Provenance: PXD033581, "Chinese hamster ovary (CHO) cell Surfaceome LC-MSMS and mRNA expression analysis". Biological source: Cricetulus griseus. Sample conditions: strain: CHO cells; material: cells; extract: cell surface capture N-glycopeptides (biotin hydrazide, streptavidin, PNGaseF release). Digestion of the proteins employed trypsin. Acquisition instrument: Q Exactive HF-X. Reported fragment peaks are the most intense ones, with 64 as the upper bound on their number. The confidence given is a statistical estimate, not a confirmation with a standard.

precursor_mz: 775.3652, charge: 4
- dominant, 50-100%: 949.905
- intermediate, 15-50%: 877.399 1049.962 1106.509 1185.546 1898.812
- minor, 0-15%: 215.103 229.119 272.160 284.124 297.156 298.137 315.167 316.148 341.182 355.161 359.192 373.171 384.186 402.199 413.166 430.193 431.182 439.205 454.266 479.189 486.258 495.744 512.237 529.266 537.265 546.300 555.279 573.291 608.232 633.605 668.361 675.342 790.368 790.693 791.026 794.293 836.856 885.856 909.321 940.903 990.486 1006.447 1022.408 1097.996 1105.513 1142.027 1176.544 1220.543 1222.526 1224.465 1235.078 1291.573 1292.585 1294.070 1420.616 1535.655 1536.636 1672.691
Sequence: TVNSLN[Deamidated]VSAISIPEHDEADDISDENREK
Confidence: 90%
Chemical formula: C127H204N36O54; Precursor error: -0.2 ppm; Protein match: CD166 antigen (Alcam, G3HRF8); Location: 494-521; Precursor neutral mass: 3097.432 Da; Stretches of unproven order: T1-N3, P13-E14, N25-K28
Ion assignments: y16++ 949.905, y18++ 1049.962, y21++ 1185.546, y19++ 1106.509, y16 1898.812, y7 877.399, y14++ 836.856, y20++ 1142.027, y23++ 1292.585, y7-H2O++ 430.193, y8 990.486, y17++ 1006.447, y5 675.342, b3 315.167, y16+++ 633.605, y9 1105.513, y22++ 1235.078, int. SLN[Deamidated] 316.148, y16-H2O++ 940.903, y12 1420.616, y21+++ isotope 791.026, y6 790.368, y11 1291.573, y13 1535.655, int. N[Deamidated]V 215.103, y4 546.300, int. PEHD 479.189, b3-H2O 297.156, int. N[Deamidated]VSA 373.171, b4-H2O 384.186, b3-NH3 298.137, int. SAIS 359.192, b4 402.199, y10 1220.543, int. SAI 272.160, y21-H2O++ 1176.544, y14 1672.691, y8++ 495.744, y7++ 439.205, y19-NH3++ 1097.996, y21+++ 790.693, int. PEHDE 608.232, int. LN[Deamidated] 229.119